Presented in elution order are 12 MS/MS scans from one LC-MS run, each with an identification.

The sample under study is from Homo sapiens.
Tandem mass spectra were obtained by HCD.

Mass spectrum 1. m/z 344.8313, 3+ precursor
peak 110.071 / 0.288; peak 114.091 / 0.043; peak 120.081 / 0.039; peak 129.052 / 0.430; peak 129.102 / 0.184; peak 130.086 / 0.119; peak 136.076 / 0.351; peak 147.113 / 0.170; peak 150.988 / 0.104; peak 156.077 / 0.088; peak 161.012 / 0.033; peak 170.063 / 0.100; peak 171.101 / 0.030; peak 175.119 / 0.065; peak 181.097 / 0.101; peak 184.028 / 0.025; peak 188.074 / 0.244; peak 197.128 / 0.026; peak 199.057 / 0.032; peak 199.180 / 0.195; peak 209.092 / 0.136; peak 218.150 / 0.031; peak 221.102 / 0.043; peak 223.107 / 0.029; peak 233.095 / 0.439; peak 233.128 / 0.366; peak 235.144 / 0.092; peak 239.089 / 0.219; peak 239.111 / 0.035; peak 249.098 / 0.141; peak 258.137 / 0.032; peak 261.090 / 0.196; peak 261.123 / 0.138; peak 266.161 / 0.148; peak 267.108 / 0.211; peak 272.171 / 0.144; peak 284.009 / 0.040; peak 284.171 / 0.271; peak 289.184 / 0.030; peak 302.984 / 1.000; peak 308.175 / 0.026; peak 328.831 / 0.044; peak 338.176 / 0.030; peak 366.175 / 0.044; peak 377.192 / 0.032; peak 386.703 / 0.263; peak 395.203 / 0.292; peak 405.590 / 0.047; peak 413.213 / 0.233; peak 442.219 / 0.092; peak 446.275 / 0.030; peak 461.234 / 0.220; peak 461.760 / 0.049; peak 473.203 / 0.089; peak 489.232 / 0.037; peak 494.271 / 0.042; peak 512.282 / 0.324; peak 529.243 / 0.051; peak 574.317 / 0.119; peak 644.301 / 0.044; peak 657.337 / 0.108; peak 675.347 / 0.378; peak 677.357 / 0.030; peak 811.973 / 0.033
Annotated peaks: 147.11 -> y1, 284.17 -> y2, 413.21 -> y3, 512.28 -> y4, 675.35 -> y5, 338.18 -> y5++, 386.70 -> y6++, 258.14 -> y6+++, 261.09 -> b2, 129.10 -> y1-H2O, 130.09 -> y1-NH3, 266.16 -> y2-H2O, 395.20 -> y3-H2O, 494.27 -> y4-H2O, 657.34 -> y5-H2O, 442.22 -> y7-H2O++, 233.10 -> a2, 366.18 -> VEH internal, 489.23 -> EPYV internal, 529.24 -> YVEH internal, 110.07 -> imm. H, 136.08 -> imm. Y
Plausible peptides:
#1 MEPYVEHK, 0.99
Monoisotopic mass: 1031.4746 Da
Mass error: -2.5 ppm
Intensity explained: 45%

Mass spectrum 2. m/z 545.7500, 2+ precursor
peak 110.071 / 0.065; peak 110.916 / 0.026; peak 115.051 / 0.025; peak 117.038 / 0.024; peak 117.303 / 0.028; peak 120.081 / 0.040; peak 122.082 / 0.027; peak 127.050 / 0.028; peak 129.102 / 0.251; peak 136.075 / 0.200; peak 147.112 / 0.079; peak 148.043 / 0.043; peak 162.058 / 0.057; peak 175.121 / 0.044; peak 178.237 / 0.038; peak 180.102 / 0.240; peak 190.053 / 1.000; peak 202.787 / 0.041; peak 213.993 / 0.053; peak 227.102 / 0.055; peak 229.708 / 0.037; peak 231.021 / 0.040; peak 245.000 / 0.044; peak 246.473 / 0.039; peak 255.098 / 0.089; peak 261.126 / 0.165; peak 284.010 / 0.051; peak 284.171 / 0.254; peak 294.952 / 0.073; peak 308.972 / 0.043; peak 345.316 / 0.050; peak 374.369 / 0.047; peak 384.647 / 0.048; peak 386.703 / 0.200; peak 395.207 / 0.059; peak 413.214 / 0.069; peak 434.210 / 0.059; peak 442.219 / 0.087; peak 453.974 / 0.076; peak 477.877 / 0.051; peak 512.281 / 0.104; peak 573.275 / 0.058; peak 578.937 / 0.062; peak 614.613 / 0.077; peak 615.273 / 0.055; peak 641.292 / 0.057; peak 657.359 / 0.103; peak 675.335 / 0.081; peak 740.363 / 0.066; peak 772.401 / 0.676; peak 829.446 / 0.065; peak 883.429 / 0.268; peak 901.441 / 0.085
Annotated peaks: 147.11 -> y1, 284.17 -> y2, 413.21 -> y3, 512.28 -> y4, 772.40 -> y6, 386.70 -> y6++, 901.44 -> y7, 190.05 -> b1, 129.10 -> y1-H2O, 395.21 -> y3-H2O, 883.43 -> y7-H2O, 442.22 -> y7-H2O++, 255.10 -> b2-CH4SO, 162.06 -> a1, 227.10 -> EP internal, 110.07 -> imm. H, 136.08 -> imm. Y
Plausible peptides:
#1 (+42.01)-M(+15.99)EPYVEHK, 0.90
Monoisotopic mass: 1089.4801 Da
Mass error: +4.9 ppm
Intensity explained: 63%

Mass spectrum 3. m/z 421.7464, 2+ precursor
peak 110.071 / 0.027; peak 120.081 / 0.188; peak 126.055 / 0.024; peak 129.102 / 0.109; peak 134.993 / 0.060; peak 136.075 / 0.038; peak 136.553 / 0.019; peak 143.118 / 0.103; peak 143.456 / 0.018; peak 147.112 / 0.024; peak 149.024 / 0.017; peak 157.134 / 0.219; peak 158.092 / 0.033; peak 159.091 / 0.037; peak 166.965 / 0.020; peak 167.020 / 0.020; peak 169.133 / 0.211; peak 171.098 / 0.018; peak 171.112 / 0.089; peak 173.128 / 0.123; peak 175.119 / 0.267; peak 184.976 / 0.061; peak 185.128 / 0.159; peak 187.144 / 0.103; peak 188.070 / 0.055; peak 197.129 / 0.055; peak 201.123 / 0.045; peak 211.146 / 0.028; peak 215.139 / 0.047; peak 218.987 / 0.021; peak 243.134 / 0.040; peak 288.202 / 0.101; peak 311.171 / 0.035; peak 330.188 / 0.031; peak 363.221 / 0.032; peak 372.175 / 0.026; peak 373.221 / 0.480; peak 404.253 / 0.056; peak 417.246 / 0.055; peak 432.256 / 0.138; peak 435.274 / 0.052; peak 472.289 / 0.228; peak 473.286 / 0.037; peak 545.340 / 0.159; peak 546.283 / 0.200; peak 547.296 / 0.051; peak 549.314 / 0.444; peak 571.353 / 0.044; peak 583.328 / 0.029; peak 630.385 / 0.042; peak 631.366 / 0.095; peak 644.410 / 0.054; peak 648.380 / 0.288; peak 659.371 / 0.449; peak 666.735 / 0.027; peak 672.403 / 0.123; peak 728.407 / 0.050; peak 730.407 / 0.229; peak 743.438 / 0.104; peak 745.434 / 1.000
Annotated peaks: 175.12 -> y1, 288.20 -> y2, 435.27 -> y3, 549.31 -> y4, 648.38 -> y5, 745.43 -> y6, 373.22 -> y6++, 158.09 -> y1-NH3, 728.41 -> y6-NH3, 169.13 -> PV-CO internal, 197.13 -> PV internal, 311.17 -> PVN internal, 120.08 -> imm. F
Plausible peptides:
#1 PPVNFLR, 0.99
Monoisotopic mass: 841.4810 Da
Mass error: -3.3 ppm
Intensity explained: 46%

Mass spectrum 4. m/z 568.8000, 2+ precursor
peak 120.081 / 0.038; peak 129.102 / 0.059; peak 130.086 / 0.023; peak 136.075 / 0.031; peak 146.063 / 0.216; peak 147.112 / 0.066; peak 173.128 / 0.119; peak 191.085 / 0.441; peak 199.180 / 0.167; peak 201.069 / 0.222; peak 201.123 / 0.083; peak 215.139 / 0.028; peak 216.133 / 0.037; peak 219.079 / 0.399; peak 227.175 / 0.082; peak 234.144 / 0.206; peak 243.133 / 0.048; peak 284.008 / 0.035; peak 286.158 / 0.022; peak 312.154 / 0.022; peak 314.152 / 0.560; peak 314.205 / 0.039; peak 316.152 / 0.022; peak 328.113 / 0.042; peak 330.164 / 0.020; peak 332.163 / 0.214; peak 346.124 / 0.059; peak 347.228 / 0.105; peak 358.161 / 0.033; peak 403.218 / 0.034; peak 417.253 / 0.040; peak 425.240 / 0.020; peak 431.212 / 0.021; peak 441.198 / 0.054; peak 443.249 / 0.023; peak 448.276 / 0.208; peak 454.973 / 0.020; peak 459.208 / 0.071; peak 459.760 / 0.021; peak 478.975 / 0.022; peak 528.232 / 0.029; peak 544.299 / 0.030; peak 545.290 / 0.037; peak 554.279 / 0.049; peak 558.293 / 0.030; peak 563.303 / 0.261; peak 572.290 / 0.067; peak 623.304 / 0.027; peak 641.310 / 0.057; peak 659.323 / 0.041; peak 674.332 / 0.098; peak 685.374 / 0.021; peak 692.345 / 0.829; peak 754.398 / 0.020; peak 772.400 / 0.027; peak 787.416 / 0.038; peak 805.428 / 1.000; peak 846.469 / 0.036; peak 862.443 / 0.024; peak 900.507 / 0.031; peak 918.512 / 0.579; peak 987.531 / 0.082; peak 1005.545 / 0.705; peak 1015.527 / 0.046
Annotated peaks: 147.11 -> y1, 234.14 -> y2, 347.23 -> y3, 448.28 -> y4, 563.30 -> y5, 692.35 -> y6, 805.43 -> y7, 403.22 -> y7++, 918.51 -> y8, 459.76 -> y8++, 1005.55 -> y9, 219.08 -> b2, 332.16 -> b3, 129.10 -> y1-H2O, 130.09 -> y1-NH3, 216.13 -> y2-H2O, 545.29 -> y5-H2O, 674.33 -> y6-H2O, 787.42 -> y7-H2O, 900.51 -> y8-H2O, 987.53 -> y9-H2O, 201.07 -> b2-H2O, 314.15 -> b3-H2O, 191.09 -> a2, 173.13 -> SL-CO internal, 199.18 -> LL-CO internal, 201.12 -> SL internal, 215.14 -> TL internal, 227.18 -> LL internal, 243.13 -> LE internal, 312.15 -> DTL-H2O internal, 314.21 -> SLL internal, 328.11 -> EDT-H2O internal, 330.16 -> DTL internal, 346.12 -> EDT internal, 358.16 -> LED internal, 443.25 -> SLLE internal, 459.21 -> LEDT internal
Plausible peptides:
#1 MSLLEDTLSK, 0.90
Monoisotopic mass: 1135.5795 Da
Mass error: +5.2 ppm
Intensity explained: 87%

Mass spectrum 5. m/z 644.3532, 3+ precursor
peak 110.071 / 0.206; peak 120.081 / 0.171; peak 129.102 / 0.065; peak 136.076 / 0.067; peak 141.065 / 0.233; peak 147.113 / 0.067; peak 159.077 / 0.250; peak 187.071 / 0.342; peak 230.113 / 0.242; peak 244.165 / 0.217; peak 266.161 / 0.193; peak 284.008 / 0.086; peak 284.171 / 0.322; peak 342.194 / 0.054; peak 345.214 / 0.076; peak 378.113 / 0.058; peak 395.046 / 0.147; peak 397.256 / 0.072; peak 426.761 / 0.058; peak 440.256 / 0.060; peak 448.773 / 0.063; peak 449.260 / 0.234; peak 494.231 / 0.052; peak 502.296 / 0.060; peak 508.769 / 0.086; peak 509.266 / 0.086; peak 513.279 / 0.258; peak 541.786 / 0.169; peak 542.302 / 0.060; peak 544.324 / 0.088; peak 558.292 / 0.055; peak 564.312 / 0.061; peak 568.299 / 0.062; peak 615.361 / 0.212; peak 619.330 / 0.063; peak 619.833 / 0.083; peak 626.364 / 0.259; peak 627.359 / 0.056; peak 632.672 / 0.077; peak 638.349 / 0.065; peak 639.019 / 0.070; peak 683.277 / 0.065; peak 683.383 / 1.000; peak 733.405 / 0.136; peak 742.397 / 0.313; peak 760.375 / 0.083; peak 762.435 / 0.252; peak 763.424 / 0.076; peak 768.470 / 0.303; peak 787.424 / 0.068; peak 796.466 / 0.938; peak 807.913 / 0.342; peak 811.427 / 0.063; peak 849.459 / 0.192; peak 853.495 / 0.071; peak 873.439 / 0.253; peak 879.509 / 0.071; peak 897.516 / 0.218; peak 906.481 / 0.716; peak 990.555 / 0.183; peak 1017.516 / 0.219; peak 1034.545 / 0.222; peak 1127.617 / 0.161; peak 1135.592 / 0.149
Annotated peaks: 147.11 -> y1, 284.17 -> y2, 397.26 -> y3, 544.32 -> y4, 615.36 -> y5, 762.44 -> y6, 849.46 -> y7, 906.48 -> y8, 1034.55 -> y9, 1135.59 -> y10, 568.30 -> y10++, 513.28 -> b4, 626.36 -> b5, 683.38 -> b6, 342.19 -> b6++, 796.47 -> b7, 897.52 -> b8, 449.26 -> b8++, 129.10 -> y1-H2O, 266.16 -> y2-H2O, 1017.52 -> y9-NH3, 508.77 -> y9-H2O++, 509.27 -> y9-NH3++, 879.51 -> b8-H2O, 440.26 -> b8-H2O++, 768.47 -> a7, 638.35 -> precursor-H2O+++, 230.11 -> TQ internal, 110.07 -> imm. H, 120.08 -> imm. F
Plausible peptides:
#1 RNLELGLTQGSFAFIHK, 0.99
Monoisotopic mass: 1930.0425 Da
Mass error: -2.4 ppm
Intensity explained: 63%

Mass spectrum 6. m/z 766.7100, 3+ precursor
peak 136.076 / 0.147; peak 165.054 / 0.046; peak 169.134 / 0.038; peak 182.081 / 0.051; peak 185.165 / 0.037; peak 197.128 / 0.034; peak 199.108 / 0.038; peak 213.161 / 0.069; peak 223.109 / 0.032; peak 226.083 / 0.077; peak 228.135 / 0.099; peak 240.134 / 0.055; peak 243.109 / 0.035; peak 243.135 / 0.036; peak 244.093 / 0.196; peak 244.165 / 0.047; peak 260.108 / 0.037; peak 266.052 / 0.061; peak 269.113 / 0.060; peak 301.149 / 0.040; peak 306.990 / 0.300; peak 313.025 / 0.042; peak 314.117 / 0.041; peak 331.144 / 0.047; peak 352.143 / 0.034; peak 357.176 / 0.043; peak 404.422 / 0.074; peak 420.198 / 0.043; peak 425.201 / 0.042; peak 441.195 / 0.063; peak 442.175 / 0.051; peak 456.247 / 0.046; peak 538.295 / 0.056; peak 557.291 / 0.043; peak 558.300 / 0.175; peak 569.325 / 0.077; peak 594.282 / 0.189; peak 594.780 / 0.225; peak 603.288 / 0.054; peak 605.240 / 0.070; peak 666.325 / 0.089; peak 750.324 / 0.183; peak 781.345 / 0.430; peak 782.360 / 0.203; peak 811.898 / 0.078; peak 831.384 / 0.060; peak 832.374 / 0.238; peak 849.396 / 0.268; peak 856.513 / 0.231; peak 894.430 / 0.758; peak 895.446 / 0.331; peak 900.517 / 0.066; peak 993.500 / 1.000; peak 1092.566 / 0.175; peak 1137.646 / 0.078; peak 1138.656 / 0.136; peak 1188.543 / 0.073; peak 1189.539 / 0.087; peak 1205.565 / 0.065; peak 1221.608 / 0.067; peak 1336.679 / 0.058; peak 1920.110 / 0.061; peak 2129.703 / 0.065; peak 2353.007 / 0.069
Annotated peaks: 182.08 -> y1, 269.11 -> y2, 666.33 -> y6, 781.35 -> y7, 894.43 -> y8, 993.50 -> y9, 1092.57 -> y10, 1221.61 -> y11, 331.14 -> b3, 750.32 -> b6, 849.40 -> b7, 1205.57 -> b10, 314.12 -> b3-NH3, 441.20 -> b4-H2O, 442.18 -> b4-NH3, 605.24 -> b5-NH3, 831.38 -> b7-H2O, 832.37 -> b7-NH3, 1188.54 -> b10-NH3, 185.17 -> VL-CO internal, 213.16 -> VL internal, 226.08 -> NE-H2O internal, 228.14 -> QV internal, 244.09 -> NE internal, 260.11 -> MQ internal, 357.18 -> LNE internal, 456.25 -> VLNE internal, 136.08 -> imm. Y, 1189.54 -> b10-NH3 isotope
Plausible peptides:
#1 QAMQYQVLNEVVIDRGPSSY with an M+1 precursor, 0.90
Monoisotopic mass: 2296.1158 Da
Intensity explained: 59%

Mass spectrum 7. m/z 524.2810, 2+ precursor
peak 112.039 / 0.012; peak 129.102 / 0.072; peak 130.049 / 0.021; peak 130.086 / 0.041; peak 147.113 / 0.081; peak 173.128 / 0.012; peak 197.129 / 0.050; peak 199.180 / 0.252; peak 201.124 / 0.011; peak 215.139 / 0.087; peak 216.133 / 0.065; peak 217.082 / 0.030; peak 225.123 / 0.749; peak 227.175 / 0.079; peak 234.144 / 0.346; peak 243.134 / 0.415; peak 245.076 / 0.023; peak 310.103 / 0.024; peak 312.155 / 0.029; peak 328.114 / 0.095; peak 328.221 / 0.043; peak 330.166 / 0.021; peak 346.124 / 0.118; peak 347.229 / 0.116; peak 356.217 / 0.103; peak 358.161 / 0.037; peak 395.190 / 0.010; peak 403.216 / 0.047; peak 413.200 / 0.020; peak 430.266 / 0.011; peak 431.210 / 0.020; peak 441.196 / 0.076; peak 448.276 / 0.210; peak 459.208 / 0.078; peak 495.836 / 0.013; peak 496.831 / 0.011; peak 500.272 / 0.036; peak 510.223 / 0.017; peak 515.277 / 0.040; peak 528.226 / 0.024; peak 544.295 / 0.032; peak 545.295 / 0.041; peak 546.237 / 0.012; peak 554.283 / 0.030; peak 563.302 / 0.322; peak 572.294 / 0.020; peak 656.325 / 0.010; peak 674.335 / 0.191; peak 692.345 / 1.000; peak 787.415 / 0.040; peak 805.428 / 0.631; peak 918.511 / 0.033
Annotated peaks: 147.11 -> y1, 234.14 -> y2, 347.23 -> y3, 448.28 -> y4, 563.30 -> y5, 692.35 -> y6, 805.43 -> y7, 403.22 -> y7++, 918.51 -> y8, 130.05 -> b1, 243.13 -> b2, 356.22 -> b3, 129.10 -> y1-H2O, 130.09 -> y1-NH3, 216.13 -> y2-H2O, 430.27 -> y4-H2O, 545.30 -> y5-H2O, 674.34 -> y6-H2O, 787.42 -> y7-H2O, 225.12 -> b2-H2O, 215.14 -> a2, 328.22 -> a3, 515.28 -> precursor-H2O++, 173.13 -> LS-CO internal, 199.18 -> LL-CO internal, 201.12 -> LS internal, 217.08 -> DT internal, 227.18 -> LL internal, 245.08 -> ED internal, 312.16 -> DTL-H2O internal, 328.11 -> EDT-H2O internal, 330.17 -> DTL internal, 346.12 -> EDT internal, 358.16 -> LED internal, 459.21 -> LEDT internal
Plausible peptides:
#1 (+42.01)-SLLEDTLSK, 0.99
Monoisotopic mass: 1046.5496 Da
Mass error: -2.0 ppm
Intensity explained: 93%

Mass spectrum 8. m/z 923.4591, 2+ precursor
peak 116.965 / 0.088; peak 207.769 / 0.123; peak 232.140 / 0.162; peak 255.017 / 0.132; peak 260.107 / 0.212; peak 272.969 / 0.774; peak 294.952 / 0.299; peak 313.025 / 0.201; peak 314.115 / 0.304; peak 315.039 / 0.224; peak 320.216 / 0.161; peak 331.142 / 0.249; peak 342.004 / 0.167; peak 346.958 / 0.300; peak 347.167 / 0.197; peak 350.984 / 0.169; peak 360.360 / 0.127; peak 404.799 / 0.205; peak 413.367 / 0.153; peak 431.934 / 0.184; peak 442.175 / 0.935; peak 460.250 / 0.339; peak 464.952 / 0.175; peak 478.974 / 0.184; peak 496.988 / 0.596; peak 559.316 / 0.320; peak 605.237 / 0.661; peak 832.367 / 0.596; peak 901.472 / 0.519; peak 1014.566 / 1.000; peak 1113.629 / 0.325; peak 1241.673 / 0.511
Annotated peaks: 232.14 -> y2, 347.17 -> y3, 460.25 -> y4, 559.32 -> y5, 901.47 -> y8, 1014.57 -> y9, 1113.63 -> y10, 1241.67 -> y11, 314.12 -> b3, 442.18 -> b4, 605.24 -> b5, 832.37 -> b7, 260.11 -> MQ internal, 331.14 -> AMQ internal
Plausible peptides:
#1 (-17.03)-QAMQYQVLNEVVIDRG, 0.99
Monoisotopic mass: 1844.9091 Da
Mass error: -2.9 ppm
Intensity explained: 60%

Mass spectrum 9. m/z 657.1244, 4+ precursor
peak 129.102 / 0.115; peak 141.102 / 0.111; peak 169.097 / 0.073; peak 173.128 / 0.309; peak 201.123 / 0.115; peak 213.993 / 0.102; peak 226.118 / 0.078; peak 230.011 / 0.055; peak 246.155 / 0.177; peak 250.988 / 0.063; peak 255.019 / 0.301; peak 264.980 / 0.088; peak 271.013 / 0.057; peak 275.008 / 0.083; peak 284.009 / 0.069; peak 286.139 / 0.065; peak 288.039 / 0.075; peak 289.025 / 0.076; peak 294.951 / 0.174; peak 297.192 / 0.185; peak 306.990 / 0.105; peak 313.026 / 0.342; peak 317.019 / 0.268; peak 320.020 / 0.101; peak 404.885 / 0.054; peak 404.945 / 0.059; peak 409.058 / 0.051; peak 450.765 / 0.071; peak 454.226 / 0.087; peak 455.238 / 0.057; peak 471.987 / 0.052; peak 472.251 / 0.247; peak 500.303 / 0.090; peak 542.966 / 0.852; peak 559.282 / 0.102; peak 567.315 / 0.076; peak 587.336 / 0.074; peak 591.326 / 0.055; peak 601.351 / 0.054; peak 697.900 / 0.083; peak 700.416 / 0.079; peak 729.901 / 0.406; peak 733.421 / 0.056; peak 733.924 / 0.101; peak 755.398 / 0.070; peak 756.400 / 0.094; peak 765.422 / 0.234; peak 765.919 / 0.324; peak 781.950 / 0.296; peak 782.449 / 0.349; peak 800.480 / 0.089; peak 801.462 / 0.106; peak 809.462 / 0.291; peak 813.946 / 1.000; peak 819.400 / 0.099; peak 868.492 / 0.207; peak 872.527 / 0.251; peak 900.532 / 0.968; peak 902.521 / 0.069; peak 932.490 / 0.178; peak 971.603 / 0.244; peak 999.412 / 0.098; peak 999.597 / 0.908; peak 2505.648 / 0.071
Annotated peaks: 246.16 -> y2, 472.25 -> y4, 559.28 -> y5, 819.40 -> y7, 932.49 -> y8, 587.34 -> y10++, 729.90 -> y13++, 765.42 -> y14++, 813.95 -> y15++, 542.97 -> y15+++, 201.12 -> b2, 591.33 -> b5, 801.46 -> b7, 900.53 -> b8, 450.77 -> b8++, 999.60 -> b9, 500.30 -> b9++, 755.40 -> y7-CH4SO, 868.49 -> y8-CH4SO, 697.90 -> y13-CH4SO++, 733.42 -> y14-CH4SO++, 781.95 -> y15-CH4SO++, 173.13 -> a2, 971.60 -> a9, 141.10 -> PA-CO internal, 169.10 -> PA internal, 226.12 -> PAG internal, 286.14 -> GVE internal, 454.23 -> PAGVE internal, 567.32 -> PAGVEL internal, 765.92 -> y14++ isotope, 782.45 -> y15-CH4SO++ isotope
Plausible peptides:
#1 SLSFRPIVVPAGVELKIM(+15.99)LSPEAR, 0.99
Monoisotopic mass: 2624.4724 Da
Mass error: -1.5 ppm
Intensity explained: 68%

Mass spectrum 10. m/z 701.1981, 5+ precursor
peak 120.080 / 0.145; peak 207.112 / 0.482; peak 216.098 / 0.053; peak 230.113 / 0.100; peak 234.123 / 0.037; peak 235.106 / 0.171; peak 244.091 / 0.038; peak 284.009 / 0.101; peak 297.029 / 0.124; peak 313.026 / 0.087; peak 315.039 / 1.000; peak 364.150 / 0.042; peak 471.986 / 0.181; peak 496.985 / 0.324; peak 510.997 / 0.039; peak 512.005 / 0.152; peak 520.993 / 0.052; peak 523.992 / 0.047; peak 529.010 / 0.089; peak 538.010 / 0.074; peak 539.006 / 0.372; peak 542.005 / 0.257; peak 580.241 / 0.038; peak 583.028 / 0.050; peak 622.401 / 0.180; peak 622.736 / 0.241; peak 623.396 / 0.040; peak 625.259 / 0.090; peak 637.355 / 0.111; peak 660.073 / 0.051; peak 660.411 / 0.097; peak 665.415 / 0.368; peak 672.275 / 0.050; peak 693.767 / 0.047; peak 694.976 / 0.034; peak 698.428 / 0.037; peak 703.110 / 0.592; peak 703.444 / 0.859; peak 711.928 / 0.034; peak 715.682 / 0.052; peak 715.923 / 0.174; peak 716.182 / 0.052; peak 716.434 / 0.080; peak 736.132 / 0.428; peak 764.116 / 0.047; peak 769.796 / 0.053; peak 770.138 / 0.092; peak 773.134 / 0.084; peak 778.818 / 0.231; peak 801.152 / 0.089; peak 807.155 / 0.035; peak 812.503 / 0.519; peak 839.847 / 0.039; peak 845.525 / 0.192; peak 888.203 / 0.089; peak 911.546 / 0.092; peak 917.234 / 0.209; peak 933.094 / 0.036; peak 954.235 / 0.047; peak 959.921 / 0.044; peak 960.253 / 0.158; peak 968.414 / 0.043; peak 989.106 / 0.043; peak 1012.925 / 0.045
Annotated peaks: 933.09 -> y17++, 622.40 -> y17+++, 665.42 -> y18+++, 703.11 -> y19+++, 736.13 -> y20+++, 778.82 -> y21+++, 812.50 -> y22+++, 845.53 -> y23+++, 888.20 -> y24+++, 235.11 -> b2, 364.15 -> b3, 625.26 -> b5, 968.41 -> b8, 989.11 -> y18-NH3++, 207.11 -> a2, 120.08 -> imm. F, 622.74 -> y17+++ isotope, 703.44 -> y19+++ isotope
Plausible peptides:
#1 SFENFQSQVTQVIEGNAAVVLRSRLKVRVVK, 0.90
Monoisotopic mass: 3500.9580 Da
Mass error: -1.1 ppm
Intensity explained: 48%

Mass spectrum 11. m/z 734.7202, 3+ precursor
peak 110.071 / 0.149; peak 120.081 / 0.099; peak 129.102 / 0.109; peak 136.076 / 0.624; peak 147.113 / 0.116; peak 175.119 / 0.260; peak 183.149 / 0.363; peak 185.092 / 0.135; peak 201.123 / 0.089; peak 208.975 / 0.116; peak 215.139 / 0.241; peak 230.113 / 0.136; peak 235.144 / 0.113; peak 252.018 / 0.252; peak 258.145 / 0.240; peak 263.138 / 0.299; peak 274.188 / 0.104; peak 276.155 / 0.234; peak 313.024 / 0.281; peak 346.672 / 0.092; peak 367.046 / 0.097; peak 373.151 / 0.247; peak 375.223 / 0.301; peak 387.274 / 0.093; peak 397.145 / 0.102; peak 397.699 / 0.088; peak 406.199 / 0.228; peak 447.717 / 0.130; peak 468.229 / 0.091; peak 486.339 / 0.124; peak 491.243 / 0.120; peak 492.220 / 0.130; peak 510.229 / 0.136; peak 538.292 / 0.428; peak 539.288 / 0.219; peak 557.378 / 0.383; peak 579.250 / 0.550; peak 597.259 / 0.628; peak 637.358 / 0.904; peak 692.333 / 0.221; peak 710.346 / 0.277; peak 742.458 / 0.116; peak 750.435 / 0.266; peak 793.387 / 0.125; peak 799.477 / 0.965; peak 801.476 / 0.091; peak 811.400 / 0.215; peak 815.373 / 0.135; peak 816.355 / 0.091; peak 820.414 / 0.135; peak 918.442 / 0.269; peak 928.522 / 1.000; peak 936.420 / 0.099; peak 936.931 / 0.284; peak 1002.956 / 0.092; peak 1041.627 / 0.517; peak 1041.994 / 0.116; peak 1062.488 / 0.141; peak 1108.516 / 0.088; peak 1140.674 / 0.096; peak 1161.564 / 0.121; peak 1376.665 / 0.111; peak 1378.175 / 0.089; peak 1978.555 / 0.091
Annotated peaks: 175.12 -> y1, 387.27 -> y3, 486.34 -> y4, 557.38 -> y5, 742.46 -> y7, 799.48 -> y8, 928.52 -> y9, 1140.67 -> y11, 1062.49 -> b9, 1161.56 -> b10, 373.15 -> b3-H2O, 815.37 -> b7-H2O, 816.36 -> b7-NH3, 120.08 -> imm. F
Plausible peptides:
#1 ENFQSQVTQVIEGNAAVVLR, 0.90
Monoisotopic mass: 2201.1440 Da
Mass error: -2.4 ppm
Intensity explained: 26%

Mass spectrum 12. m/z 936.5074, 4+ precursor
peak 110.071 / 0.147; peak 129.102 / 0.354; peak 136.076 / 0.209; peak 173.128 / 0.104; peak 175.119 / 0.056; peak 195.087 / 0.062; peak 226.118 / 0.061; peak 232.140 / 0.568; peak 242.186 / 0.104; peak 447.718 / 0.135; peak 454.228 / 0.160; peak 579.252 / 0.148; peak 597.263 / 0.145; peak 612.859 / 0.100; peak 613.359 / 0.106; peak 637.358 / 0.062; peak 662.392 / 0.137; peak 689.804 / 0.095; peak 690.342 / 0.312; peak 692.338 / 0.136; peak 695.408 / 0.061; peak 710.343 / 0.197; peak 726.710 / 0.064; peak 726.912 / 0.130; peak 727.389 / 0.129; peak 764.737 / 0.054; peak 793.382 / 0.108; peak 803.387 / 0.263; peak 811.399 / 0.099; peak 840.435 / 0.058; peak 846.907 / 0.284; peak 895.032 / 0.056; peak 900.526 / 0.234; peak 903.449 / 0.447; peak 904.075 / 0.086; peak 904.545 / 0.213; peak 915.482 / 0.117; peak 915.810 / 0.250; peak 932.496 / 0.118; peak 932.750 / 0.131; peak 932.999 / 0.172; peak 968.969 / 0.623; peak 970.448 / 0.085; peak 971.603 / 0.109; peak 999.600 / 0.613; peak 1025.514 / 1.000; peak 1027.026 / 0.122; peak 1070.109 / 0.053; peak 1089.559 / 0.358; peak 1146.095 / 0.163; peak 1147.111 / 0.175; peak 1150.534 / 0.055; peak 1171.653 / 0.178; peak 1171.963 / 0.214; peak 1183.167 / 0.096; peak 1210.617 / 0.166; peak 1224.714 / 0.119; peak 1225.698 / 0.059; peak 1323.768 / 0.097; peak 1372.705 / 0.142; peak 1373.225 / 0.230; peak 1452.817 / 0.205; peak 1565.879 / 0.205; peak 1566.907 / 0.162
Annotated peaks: 175.12 -> y1, 232.14 -> y2, 690.34 -> y12++, 803.39 -> y14++, 846.91 -> y15++, 903.45 -> y16++, 968.97 -> y17++, 1025.51 -> y18++, 1089.56 -> y19++, 726.71 -> y19+++, 1146.10 -> y20++, 1210.62 -> y21++, 840.44 -> y22+++, 1372.71 -> y25++, 915.48 -> y25+++, 900.53 -> b8, 999.60 -> b9, 1224.71 -> b12, 612.86 -> b12++, 1323.77 -> b13, 662.39 -> b13++, 1452.82 -> b14, 726.91 -> b14++, 1565.88 -> b15, 895.03 -> b17-H2O++, 173.13 -> a2, 971.60 -> a9, 226.12 -> PAG internal, 242.19 -> LK internal, 454.23 -> PAGVE internal, 613.36 -> b12++ isotope, 915.81 -> y25+++ isotope
Plausible peptides:
#1 SLSFRPIVVPAGVELKIMLSPEARNTAWVSFDGR, 0.90
Monoisotopic mass: 3742.0029 Da
Mass error: -0.6 ppm
Intensity explained: 63%